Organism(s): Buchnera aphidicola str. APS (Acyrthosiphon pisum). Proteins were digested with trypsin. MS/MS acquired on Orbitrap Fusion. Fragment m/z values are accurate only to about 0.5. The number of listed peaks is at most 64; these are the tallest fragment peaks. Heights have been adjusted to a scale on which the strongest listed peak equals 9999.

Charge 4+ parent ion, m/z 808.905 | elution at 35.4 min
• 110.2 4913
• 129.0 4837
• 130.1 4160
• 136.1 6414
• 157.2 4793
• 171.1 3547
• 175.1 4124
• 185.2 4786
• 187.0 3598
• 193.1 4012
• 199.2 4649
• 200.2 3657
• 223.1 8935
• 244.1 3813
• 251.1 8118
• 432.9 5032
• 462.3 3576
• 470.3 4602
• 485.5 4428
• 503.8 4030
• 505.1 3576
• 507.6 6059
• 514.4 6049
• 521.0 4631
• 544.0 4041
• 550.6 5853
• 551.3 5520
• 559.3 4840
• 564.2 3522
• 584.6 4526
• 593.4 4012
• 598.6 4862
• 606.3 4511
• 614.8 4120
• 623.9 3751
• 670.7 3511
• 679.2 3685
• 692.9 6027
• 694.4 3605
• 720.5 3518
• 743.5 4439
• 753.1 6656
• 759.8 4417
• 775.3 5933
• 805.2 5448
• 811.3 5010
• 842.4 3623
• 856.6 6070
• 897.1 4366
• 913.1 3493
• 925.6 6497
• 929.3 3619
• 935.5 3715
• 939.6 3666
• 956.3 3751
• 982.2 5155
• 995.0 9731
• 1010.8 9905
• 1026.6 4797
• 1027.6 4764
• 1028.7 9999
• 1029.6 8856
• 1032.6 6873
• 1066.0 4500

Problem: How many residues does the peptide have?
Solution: The peptide is 29 residues long.

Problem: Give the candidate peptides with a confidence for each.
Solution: HIFVYTHDSIGLGEDGPTHQPVEQLSSLR (prob. 99%)

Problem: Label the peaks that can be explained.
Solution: 175.1: y1, 462.3: y4, 1028.7: y9, 775.3: y14(2+), 897.1: y16(2+), 925.6: y17(2+), 982.2: y18(2+), 1010.8: y19(2+), 251.1: b2, 223.1: a2, 110.2: H immonium, 136.1: Y immonium

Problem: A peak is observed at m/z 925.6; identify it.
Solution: m/z 925.6: y17(2+), the last 17 residues (GEDGPTHQPVEQLSSLR), charge 2+.

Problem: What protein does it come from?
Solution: Transketolase (tkt, P57195), residues 455 to 483.

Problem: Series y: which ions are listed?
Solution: y1, y4, y9, y14, y16, y17, y18 and y19.

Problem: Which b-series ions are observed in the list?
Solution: b2.